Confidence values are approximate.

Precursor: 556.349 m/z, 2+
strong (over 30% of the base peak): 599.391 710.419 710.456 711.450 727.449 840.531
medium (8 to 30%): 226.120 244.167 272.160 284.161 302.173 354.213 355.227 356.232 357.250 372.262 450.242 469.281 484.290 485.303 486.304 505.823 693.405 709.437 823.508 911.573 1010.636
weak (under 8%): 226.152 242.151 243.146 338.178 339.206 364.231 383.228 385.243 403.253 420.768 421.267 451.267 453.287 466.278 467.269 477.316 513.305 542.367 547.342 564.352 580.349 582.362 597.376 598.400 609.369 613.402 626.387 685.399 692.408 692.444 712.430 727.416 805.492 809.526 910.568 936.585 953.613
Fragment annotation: 244.17 y2; 372.26 y3; 486.30 y4; 599.39 y5; 727.45 y6; 364.23 y6(2+); 840.53 y7; 420.77 y7(2+); 953.61 y8; 477.32 y8(2+); 1010.64 y9; 505.82 y9(2+); 272.16 b3; 385.24 b4; 513.31 b5; 626.39 b6; 469.28 y4-NH3; 582.36 y5-NH3; 710.42 y6-NH3; 823.51 y7-NH3; 936.59 y8-NH3; 609.37 b6-NH3; 357.25 a4; 547.34 parent-H2O(2+); 242.15 int. IQ; 243.15 int. NK; 356.23 int. LNK; 484.29 int. QLNK; 421.27 y7(2+) M+1
Plausible peptides:
1) TGIIQLNKPK [confident, 99%]
Calculated monoisotopic mass: 1110.6761 Da; Explained intensity: 61%; Bond coverage: 8 of 9; Neutral mass: 1110.683 Da; Order not shown by the fragments: P9-K10

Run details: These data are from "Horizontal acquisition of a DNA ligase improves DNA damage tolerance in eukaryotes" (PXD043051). The sample comes from Adineta vaga. Conditions of this sample: material: whole animal soluble protein extract. Proteins were cut into peptides with trypsin. Data were collected on timsTOF Pro.